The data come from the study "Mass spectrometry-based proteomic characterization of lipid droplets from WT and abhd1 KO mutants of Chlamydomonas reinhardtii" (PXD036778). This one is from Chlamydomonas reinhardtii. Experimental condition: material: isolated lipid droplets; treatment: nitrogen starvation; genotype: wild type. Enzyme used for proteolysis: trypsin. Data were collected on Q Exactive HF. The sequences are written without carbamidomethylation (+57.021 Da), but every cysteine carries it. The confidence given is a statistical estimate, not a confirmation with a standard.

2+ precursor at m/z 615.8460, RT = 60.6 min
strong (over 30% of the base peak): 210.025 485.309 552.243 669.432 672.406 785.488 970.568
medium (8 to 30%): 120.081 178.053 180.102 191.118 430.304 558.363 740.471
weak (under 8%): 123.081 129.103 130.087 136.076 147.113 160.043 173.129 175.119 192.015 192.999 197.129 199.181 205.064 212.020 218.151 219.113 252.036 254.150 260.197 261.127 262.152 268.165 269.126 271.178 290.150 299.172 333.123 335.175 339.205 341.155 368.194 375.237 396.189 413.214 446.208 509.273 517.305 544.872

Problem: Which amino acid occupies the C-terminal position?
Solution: Lysine, written K.

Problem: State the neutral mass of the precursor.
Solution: M = (m/z − 1.00728) × 2 = 1229.677 Da.

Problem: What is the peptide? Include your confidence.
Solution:
1. IM(ox)GQINGAGLIK	99%

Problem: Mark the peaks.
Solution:
970.568: y(10)
672.406: y(7)
785.488: y(8)
558.363: y(6)
430.304: y(4)
261.127: b(2)
290.150: a(3)
333.123: int. M(ox)GQ
446.208: b(4)
260.197: y(2)
197.129: b(2)-CH4SO
147.113: y(1)
413.214: int. GQIN
129.103: y(1)-H2O
299.172: int. GQI
130.087: y(1)-NH3
254.150: b(3)-CH4SO

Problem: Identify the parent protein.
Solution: Long-chain-fatty-acid--CoA ligase (CHLRE_13g566650v5, A0A2K3CZB0), residues 334 to 345.

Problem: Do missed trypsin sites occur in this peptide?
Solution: No.

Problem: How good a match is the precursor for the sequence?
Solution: By calculation the m/z is 615.8474, which means an error of -2.2 ppm.

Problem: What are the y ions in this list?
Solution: y1, y2, y4, y6, y7, y8 and y10.